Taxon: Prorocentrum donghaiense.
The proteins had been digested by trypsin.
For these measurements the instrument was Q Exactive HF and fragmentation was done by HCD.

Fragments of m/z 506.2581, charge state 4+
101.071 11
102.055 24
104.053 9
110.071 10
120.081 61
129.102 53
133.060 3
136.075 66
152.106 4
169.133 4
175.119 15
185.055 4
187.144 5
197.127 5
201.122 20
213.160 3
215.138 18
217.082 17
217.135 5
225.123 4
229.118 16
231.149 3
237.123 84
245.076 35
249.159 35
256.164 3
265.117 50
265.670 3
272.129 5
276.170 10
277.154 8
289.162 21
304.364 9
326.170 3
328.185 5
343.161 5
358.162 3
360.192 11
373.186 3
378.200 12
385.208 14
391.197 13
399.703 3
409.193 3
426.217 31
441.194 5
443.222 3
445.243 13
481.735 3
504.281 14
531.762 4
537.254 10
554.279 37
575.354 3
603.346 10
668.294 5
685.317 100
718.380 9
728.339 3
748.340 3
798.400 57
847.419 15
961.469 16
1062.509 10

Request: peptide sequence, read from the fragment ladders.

For the precursor at m/z 506.2581 in charge state 4+, the neutral mass is 2021.003 Da.

The y series is read from the C-terminus and starts from water plus a proton (19.018):
y1 175.119: +156.101 = R
y2 289.162: +114.043 = N
y3 426.217: +137.055 = H
y4 554.279: +128.062 = Q
y5 685.317: +131.038 = M
y6 798.400: +113.083 = L/I
y7 961.469: +163.069 = Y
y8 1062.509: +101.040 = T
Final y -> MH+: 959.50 = a gap (residues unknown)

From a start of one proton (1.007), the b ions read from the N-terminal end:
b2 276.170: +275.163 = possibly F + K (order not shown)
b3 391.197: +115.027 = D
b4 504.281: +113.084 = L/I
b5 603.346: +99.065 = V
b6 718.380: +115.034 = D
b7 847.419: +129.039 = E

Across the two ladders, b 847.419 to the complement of y 1062.509: 113.09 = L/I

The steps fix [275.163 Da]DLVDELTYLMQHNR, where a mass stands for residues that they leave open. Each L may be isoleucine.

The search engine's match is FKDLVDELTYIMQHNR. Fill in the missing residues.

Gap 275.163 -> FK (275.163)
The peptide's calculated mass is 2021.004 Da.

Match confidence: 99%
Ions assigned:
| m/z | ion |
|---|---|
| 175.119 | y1 |
| 289.162 | y2 |
| 426.217 | y3 |
| 554.279 | y4 |
| 685.317 | y5 |
| 343.161 | y5++ |
| 798.400 | y6 |
| 399.703 | y6++ |
| 961.469 | y7 |
| 1062.509 | y8 |
| 531.762 | y8++ |
| 276.170 | b2 |
| 391.197 | b3 |
| 504.281 | b4 |
| 603.346 | b5 |
| 718.380 | b6 |
| 847.419 | b7 |
| 409.193 | y3-NH3 |
| 537.254 | y4-NH3 |
| 668.294 | y5-NH3 |
| 373.186 | b3-H2O |
| 575.354 | a5 |
| 187.144 | internal LT-CO |
| 197.127 | internal LT-H2O |
| 201.122 | internal DL-CO |
| 213.160 | internal LV |
| 215.138 | internal LT |
| 217.082 | internal DE-CO |
| 229.118 | internal DL |
| 237.123 | internal TY-CO |
| 245.076 | internal DE |
| 249.159 | internal YI-CO |
| 265.117 | internal TY |
| 277.154 | internal YI |
| 328.185 | internal DLV |
| 358.162 | internal DEL |
| 360.192 | internal LTY-H2O |
| 378.200 | internal LTY |
| 101.071 | immonium Q |
| 102.055 | immonium E |
| 104.053 | immonium M |
| 110.071 | immonium H |
| 120.081 | immonium F |
| 136.075 | immonium Y |